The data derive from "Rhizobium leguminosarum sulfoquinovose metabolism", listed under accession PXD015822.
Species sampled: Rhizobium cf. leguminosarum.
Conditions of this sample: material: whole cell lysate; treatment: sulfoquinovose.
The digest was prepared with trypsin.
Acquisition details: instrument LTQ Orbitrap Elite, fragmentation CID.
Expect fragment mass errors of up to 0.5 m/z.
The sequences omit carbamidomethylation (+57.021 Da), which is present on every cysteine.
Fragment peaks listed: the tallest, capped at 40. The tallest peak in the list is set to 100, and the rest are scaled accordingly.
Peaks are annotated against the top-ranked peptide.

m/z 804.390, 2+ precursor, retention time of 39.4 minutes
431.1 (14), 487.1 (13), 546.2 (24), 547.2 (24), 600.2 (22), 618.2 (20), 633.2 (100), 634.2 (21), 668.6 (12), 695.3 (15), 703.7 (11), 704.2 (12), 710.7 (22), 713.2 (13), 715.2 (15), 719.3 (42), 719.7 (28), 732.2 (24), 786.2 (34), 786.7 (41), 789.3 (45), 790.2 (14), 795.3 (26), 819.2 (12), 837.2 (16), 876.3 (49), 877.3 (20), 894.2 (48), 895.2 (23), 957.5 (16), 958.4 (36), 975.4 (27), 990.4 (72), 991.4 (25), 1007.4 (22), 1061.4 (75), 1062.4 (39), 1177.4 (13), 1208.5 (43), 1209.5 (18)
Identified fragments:
* 431.1 = y3
* 546.2 = y4
* 633.2 = y5
* 789.3 = y7
* 876.3 = y8
* 990.4 = y9
* 1061.4 = y10
* 1208.5 = y11
* 668.6 = y13^2
* 719.3 = y14^2
* 547.2 = b6
* 618.2 = b7
* 819.2 = b9
* 975.4 = b11
* 1177.4 = b13
* 600.2 = b7-H2O
* 958.4 = b11-NH3
* 715.2 = b8-NH3 or y6-NH3
* 732.2 = y6 or b8
* 795.3 = precursor-H2O^2
* 634.2 = y5 M+1
* 790.2 = y7 M+1
* 877.3 = y8 M+1
* 991.4 = y9 M+1
* 1209.5 = y11 M+1
Proposed peptide: GITGAFANSGVSDQQR - high, 99%
Modifications: none
Chemical formula: C66H106N22O25
Monoisotopic mass: 1606.7699 Da
Backbone bonds with an ion: 10 of 15